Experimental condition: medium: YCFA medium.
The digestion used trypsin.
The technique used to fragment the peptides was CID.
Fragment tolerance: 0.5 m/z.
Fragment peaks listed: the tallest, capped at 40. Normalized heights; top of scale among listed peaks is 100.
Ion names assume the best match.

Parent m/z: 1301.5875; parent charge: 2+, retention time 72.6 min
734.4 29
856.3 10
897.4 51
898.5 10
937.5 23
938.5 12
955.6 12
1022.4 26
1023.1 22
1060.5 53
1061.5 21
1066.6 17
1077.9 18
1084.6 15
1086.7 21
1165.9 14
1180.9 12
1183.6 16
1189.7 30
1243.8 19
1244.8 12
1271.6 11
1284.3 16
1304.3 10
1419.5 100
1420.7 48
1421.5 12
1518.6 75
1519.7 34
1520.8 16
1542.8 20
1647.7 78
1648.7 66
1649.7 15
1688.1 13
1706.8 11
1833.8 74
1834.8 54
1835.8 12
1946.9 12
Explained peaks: 734.4 -> y6 | 897.4 -> y7 | 898.5 -> y7 isotope | 937.5 -> b8-H2O | 955.6 -> b8 | 1022.4 -> y16++ | 1060.5 -> y8 | 1061.5 -> y8 isotope | 1066.6 -> b9-H2O | 1084.6 -> b9 | 1086.7 -> y17++ | 1180.9 -> y19++ | 1183.6 -> b10 | 1189.7 -> y9 | 1419.5 -> y11 | 1420.7 -> y11 isotope | 1518.6 -> y12 | 1519.7 -> y12 isotope | 1542.8 -> b13 | 1647.7 -> y13 | 1648.7 -> y13 isotope | 1833.8 -> y14 | 1834.8 -> y14 isotope | 1946.9 -> y15
First choice: ELTSQPIWEVDDEYYNNEVMK
Estimated probability: 99%
Calculated mass: 2601.1581 Da | Mass error: +0.9 ppm | Matched intensity: 80% | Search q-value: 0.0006 | Species: Butyrivibrio fibrisolvens | Observed mass: 2601.160 Da | Order not fixed by the main ion series: E1-L2, T3-S4, N16-K21